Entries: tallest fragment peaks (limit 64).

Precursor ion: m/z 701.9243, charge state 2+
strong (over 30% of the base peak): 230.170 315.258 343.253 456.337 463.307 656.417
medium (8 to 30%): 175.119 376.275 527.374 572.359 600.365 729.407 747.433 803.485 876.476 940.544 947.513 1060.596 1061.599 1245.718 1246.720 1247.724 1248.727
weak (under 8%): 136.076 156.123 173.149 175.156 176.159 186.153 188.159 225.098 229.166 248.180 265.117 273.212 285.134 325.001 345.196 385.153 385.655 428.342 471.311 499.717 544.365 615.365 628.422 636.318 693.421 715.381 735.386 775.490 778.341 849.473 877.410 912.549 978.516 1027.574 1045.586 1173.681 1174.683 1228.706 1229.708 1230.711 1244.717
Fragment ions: internal-HS 225.10, cleaved tag 230.17, internal-FH 285.13, a1 315.26, b1 343.25, y1 376.28, a2 428.34, b2 456.34, y2 463.31, b3 527.37, y3 600.37, a4 628.42, b4 656.42, y4 747.43, a5 775.49, b5 803.49, y5 876.48, a6 912.55, b6 940.54, y6 947.51, b7 1027.57, y7 1060.60, y7 isotope 1061.60
Possible sequences:
- [+229.1629]-LIAEFHSK[+229.1629] (confidence 99%)
Modifications: a TMT 6/10/11-plex tag on the N-terminus and a TMT 6/10/11-plex tag on K8 | Elemental formula: C60[13C]8H109N13[15N]2O16 | Monoisotopic mass: 1401.8386 Da | Explained intensity: 67% | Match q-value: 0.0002 | Neutral mass: 1401.834 Da

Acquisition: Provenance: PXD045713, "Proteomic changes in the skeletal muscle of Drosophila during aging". Taxon: Drosophila melanogaster. The proteins had been digested by trypsin. Fragmentation was carried out by HCD, with Orbitrap Fusion as the instrument.